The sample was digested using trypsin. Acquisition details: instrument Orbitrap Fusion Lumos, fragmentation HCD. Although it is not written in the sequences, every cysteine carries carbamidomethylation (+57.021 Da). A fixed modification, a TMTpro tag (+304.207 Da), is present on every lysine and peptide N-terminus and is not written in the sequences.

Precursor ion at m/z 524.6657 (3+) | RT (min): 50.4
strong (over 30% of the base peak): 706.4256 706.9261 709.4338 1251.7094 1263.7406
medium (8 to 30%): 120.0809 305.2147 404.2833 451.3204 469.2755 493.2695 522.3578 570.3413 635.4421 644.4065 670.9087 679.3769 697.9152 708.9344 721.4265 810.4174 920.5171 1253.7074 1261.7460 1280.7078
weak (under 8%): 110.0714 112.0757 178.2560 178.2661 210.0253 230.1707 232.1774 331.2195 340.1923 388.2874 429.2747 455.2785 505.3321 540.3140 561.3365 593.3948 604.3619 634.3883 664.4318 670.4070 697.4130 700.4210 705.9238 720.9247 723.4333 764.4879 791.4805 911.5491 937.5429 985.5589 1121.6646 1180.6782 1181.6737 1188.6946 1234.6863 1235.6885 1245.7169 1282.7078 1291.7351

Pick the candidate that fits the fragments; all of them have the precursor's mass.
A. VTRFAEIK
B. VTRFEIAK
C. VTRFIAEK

Candidate B. b and y ions matched: 8 for A, 12 for B and 8 for C.

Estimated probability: 99%
Annotation:
120.0809: immonium F
305.2147: tag ion
331.2195: b3++
404.2833: b1
451.3204: y1
469.2755: b5++
505.3321: b2
522.3578: y2
561.3365: b7++
635.4421: y3
644.4065: b3-NH3
764.4879: y4
791.4805: b4-NH3
911.5491: y5
920.5171: b5-NH3
937.5429: b5
1121.6646: b7